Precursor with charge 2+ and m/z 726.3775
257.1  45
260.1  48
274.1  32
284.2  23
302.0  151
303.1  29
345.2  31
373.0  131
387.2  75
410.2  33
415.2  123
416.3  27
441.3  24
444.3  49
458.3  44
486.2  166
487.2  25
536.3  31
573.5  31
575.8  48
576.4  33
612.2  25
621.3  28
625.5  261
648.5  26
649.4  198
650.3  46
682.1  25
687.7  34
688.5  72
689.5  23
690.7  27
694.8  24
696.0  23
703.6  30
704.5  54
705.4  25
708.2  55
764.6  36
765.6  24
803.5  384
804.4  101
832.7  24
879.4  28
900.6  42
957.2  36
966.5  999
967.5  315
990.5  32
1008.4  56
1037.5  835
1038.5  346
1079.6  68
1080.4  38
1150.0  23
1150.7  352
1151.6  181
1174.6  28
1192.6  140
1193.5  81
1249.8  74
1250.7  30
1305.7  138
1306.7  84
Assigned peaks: none
What it could be: unassigned
Measured neutral mass: 1450.740 Da

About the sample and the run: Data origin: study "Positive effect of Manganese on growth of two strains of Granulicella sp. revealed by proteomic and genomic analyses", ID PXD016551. The sample originates from Granulicella sp. Experimental condition: strain: WH15; genome: CP042596; material: cells (cytosolic protein extract); time: day 4 of growth; medium: PSYL5 medium. The protein sample was treated with trypsin for digestion. The spectra come from LTQ Orbitrap Velos, and fragmentation was by CID. The fragment scans are low resolution (about ±0.5 m/z).